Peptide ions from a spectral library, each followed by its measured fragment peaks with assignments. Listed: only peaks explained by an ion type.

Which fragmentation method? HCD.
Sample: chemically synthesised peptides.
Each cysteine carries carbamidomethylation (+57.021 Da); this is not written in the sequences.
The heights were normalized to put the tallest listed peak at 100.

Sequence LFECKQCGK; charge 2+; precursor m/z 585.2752
120.081[9.9] [imm. F]
129.102[14.4] [y_1-H2O]
130.086[2.2] [y_1-NH3]
147.113[6.7] [y_1]
204.134[11.7] [y_2]
233.165[69.7] [a_2]
261.160[51.0] [b_2]
277.117[3.1] [int(FE)]
289.132[2.9] [int(CK)]
290.081[2.7] [int(EC)]
364.164[17.4] [y_3]
390.202[13.5] [b_3]
390.678[9.6] [y_6 2+]
446.193[32.1] [y_7-H2O 2+]
455.199[54.6] [y_7 2+]
474.212[3.3] [y_4-H2O]
475.197[3.9] [y_4-NH3]
492.223[13.4] [y_4]
520.222[2.1] [y_8-NH3 2+]
522.237[1.7] [a_4]
528.733[100.0] [y_8 2+]
550.231[6.4] [b_4]
576.269[24.0] [prec-H2O 2+]
576.764[55.0] [prec-NH3 2+]
620.318[16.3] [y_5]
678.330[6.2] [b_5]
780.348[47.3] [y_6]
788.381[1.8] [b_6-H2O]
806.386[7.8] [b_6]
891.376[8.0] [y_7-H2O]
909.391[78.9] [y_7]
966.417[7.5] [b_7]
1023.436[5.9] [b_8]
1056.461[8.3] [y_8]
Assignment confidence: near certain, 99%

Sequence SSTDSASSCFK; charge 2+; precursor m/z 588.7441
129.102[7.2] [y_1-H2O]
130.086[6.4] [y_1-NH3]
147.076[46.2] [a_2]
147.113[13.4] [y_1]
157.060[7.1] [b_2-H2O]
171.076[11.4] [int(ST-H2O)]
175.071[49.7] [b_2]
189.087[16.4] [int(ST)]
199.072[8.0] [int(TD-H2O)]
217.081[28.1] [int(TD)]
248.069[4.7] [int(SC)]
258.107[29.1] [b_3-H2O]
286.104[18.5] [int(STD-H2O)]
294.180[21.2] [y_2]
304.113[7.4] [int(STD)]
373.134[6.6] [b_4-H2O]
384.671[10.6] [y_7-H2O 2+]
391.148[8.5] [b_4]
454.217[20.3] [y_3]
492.709[53.3] [y_9-H2O 2+]
536.223[6.0] [y_10-H2O 2+]
541.244[39.8] [y_4]
628.276[84.9] [y_5]
699.313[59.0] [y_6]
786.344[100.0] [y_7]
883.361[12.4] [y_8-H2O]
901.371[85.8] [y_8]
984.401[8.1] [y_9-H2O]
1002.418[66.2] [y_9]
Assignment confidence: near certain, 99%